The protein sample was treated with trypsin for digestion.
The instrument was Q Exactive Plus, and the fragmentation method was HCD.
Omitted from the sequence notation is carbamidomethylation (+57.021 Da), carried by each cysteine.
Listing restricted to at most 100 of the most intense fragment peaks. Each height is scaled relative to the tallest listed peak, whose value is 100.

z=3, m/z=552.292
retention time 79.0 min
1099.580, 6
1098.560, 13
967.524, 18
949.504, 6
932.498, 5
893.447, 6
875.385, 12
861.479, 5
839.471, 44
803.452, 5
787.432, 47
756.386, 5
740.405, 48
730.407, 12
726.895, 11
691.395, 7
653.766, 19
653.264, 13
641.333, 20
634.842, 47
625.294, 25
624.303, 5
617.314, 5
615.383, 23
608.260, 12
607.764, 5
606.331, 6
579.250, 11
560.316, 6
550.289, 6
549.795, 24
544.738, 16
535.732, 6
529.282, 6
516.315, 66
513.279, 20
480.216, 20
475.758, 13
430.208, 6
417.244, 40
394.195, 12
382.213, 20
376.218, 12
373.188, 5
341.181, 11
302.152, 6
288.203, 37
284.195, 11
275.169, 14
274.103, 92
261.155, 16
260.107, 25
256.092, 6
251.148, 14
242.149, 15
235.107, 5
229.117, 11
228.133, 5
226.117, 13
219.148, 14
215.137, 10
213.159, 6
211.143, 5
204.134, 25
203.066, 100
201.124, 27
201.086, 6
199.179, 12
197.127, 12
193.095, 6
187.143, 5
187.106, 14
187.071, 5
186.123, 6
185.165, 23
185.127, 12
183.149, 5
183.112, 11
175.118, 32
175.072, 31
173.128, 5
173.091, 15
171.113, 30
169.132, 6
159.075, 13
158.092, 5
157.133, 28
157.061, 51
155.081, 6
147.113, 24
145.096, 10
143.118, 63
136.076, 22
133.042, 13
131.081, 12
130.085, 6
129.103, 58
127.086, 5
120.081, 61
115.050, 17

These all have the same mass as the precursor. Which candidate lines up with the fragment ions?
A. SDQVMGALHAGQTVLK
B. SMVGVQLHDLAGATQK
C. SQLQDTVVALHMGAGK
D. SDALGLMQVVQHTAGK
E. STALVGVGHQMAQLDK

Select D (SDALGLMQVVQHTAGK). Matches among the b and y ions: 3 for A, 3 for B, 3 for C, 16 for D and 2 for E.

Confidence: almost certain
Fragment assignments: b2 at 203.07, b3 at 274.10, y1-H2O at 129.10, y7 at 740.41, y12^2 at 634.84, y8 at 839.47, a2 at 175.07, y2 at 204.13, y10^2 at 549.80, y1 at 147.11, y5 at 513.28, y6 at 641.33, y9 at 967.52, ALG internal at 242.15, y3 at 275.17, y2-NH3 at 187.11, y9-NH3^2 at 475.76, y10 at 1098.56, y4 at 376.22, LGL internal at 284.20, y14^2 at 726.90, y2-H2O at 186.12, b3-H2O at 256.09, y1-NH3 at 130.09, GLM internal at 302.15, GLMQ internal at 430.21, y11^2 at 606.33, y6-NH3 at 624.30, LMQ internal at 373.19